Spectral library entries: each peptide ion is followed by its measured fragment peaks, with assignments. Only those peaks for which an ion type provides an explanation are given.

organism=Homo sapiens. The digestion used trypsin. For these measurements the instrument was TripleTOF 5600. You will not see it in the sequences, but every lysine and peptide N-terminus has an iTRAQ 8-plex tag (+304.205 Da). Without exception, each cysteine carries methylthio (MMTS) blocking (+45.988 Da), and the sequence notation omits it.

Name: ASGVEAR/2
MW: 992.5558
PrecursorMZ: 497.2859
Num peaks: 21
112.088 2 imm. R-NH3
158.093 7 y1-NH3
175.120 16 y1
229.128 5 y2-NH3
246.155 41 y2
305.212 2 tag ion
348.254 1 a1
358.176 2 y3-NH3
375.199 2 y3
376.247 11 b1
463.277 3 b2
474.268 2 y4
502.290 2 b3-H2O
520.302 8 b3
531.292 3 y5
618.320 11 y6
619.365 8 b4
720.419 3 a5
748.411 18 b5
819.450 3 b6
993.560 100 p
Conf.: high, 99%

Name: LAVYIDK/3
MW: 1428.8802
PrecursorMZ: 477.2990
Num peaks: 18
136.077 100 imm. Y
249.160 16 internal YI-CO
277.155 2 internal YI
305.213 14 tag ion
390.300 9 a1
418.296 70 b1
451.318 39 y1
461.334 7 a2
489.332 85 b2
548.328 2 y2-H2O
549.322 3 y2-NH3
560.403 9 a3
566.345 45 y2
588.400 66 b3
679.430 9 y3
723.473 4 a4
751.458 25 b4
842.487 4 y4
Conf.: high, 99%

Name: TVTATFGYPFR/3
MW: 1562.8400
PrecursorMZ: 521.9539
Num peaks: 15
136.078 66 imm. Y
158.094 21 y1-NH3
175.120 78 y1
305.160 23 y2-NH3
305.211 46 tag ion
406.258 68 b1
419.242 62 y3
487.326 21 b2-H2O
505.327 57 b2
588.367 45 b3-H2O
639.326 100 y5
677.414 31 b4
786.397 57 y6
887.455 19 y7
958.474 12 y8
Conf.: high, 99%

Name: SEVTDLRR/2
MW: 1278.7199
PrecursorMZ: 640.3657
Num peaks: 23
112.088 3 imm. R-NH3
157.107 2 y1-H2O
158.092 2 y1-NH3
175.119 35 y1
305.211 1 tag ion
392.244 3 b1
426.292 1 y3-H2O
427.280 4 y3-NH3
444.305 11 y3
493.294 2 a2
521.285 6 b2
553.310 2 b7++
592.360 1 a3
620.358 3 b3
631.856 4 p-NH3++
759.456 1 y6
818.421 2 b5-H2O
836.430 14 b5
949.505 1 b6
1077.616 1 a7
1087.590 1 b7-H2O
1105.617 8 b7
1279.724 100 p
Conf.: high, 98%